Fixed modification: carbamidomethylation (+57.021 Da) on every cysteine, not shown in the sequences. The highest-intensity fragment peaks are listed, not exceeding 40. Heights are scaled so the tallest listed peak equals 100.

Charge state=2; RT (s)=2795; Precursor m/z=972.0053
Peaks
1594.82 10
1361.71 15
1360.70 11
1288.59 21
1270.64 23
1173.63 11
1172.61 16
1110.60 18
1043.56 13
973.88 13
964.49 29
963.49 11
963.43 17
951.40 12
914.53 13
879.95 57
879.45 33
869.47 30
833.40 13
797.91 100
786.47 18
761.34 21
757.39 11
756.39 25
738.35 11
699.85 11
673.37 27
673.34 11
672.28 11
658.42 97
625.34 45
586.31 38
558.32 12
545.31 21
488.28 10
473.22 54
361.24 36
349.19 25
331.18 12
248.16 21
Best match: GKYPVQCIQLMHEIAR
Probability correct: 99%
Mods: only the fixed ones
Formula: C85H139N25O23S2
Calculated mass: 1941.9917 Da
Matched intensity: 45%
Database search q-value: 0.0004
Measured neutral mass: 1941.996 Da
Fragment annotation:
m/z 797.91: y13²⁺
m/z 879.95: y14²⁺ iso1
m/z 625.34: y5
m/z 879.45: y14²⁺
m/z 869.47: y7
m/z 673.37: b6
m/z 349.19: b3
m/z 1270.64: y10
m/z 545.31: b5
m/z 1110.60: y9
m/z 833.40: b7
m/z 331.18: b3-H2O
m/z 699.85: y11²⁺
m/z 963.49: precursor-NH3²⁺
m/z 488.28: y4
m/z 1594.82: y13

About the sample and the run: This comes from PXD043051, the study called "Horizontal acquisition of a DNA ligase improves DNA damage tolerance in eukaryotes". The sample was sourced from Adineta vaga. The sample: material: whole animal soluble protein extract. The digest was prepared with trypsin. MS instrument: timsTOF Pro.